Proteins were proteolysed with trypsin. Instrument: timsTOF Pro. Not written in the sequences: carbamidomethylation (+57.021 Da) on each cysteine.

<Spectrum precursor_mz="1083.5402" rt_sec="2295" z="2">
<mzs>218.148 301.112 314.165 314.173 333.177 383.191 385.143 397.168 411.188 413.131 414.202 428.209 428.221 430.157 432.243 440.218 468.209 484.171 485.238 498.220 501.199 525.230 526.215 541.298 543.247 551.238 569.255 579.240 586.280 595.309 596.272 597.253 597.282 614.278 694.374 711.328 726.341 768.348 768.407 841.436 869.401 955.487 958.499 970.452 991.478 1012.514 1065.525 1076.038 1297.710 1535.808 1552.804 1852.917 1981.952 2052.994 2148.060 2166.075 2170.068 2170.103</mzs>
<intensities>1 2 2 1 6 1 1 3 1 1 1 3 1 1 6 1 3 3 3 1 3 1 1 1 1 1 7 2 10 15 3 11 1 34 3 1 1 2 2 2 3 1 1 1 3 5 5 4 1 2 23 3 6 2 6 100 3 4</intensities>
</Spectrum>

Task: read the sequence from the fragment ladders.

The precursor is at m/z 1083.5402, its charge is 2+, and its neutral mass is 2165.066 Da.

For the y series, read from the C-terminus and start from water plus a proton (19.018):
y2 218.148: +199.130 = a gap, perhaps A + K
y3 333.177: +115.029 = D
y4 432.243: +99.066 = V
y5 595.309: +163.066 = Y
y6 694.374: +99.065 = V
y7 841.436: +147.062 = F
y8 955.487: +114.051 = N
y9 1012.514: +57.027 = G
y? 1552.804: +540.290 = a gap, left open
y? 1852.917: +300.113 = a gap, perhaps H + Y, or N + W
y? 1981.952: +129.035 = E
y? 2052.994: +71.042 = A
Whole peptide (MH+) minus the last y ion: 113.08 = L/I

b ladder (N-terminus first), start = proton (1.007):
b? 314.173: +313.166 = a gap, left open
b? 428.209: +114.036 = N
b? 485.238: +57.029 = G
b? 614.278: +129.040 = E
b? 711.328: +97.050 = P
b? 768.348: +57.020 = G
b? 869.401: +101.053 = T
b? 970.452: +101.051 = T

The complement of y 1012.514 lies 184.11 from b 970.452: a gap, perhaps A + L/I

That gives LAENGEPGTT{184.11}GNFVYVD{199.130}; these steps do not settle the rest. Each L may be isoleucine.

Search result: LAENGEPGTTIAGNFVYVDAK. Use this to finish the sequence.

IA accounts for the 184.11 gap (calc. 184.121).
AK accounts for the 199.130 gap (calc. 199.132).
The whole peptide comes to 2165.064 Da, against 2165.066 measured.

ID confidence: 99%
Peak assignments: 218.148 -> y2, 333.177 -> y3, 432.243 -> y4, 595.309 -> y5, 694.374 -> y6, 841.436 -> y7, 955.487 -> y8, 1012.514 -> y9, 1552.804 -> y15, 1852.917 -> y18, 1981.952 -> y19, 991.478 -> y19²⁺, 2052.994 -> y20, 314.173 -> b3, 428.209 -> b4, 485.238 -> b5, 614.278 -> b6, 711.328 -> b7, 768.348 -> b8, 869.401 -> b9, 970.452 -> b10, 411.188 -> b4-NH3, 468.209 -> b5-NH3, 596.272 -> b6-H2O, 597.253 -> b6-NH3, 1065.525 -> b11-H2O, 586.280 -> a6, 2166.075 -> precursor, 301.112 -> internal-ENG, 430.157 -> internal-ENGE, 541.298 -> internal-PGTTIA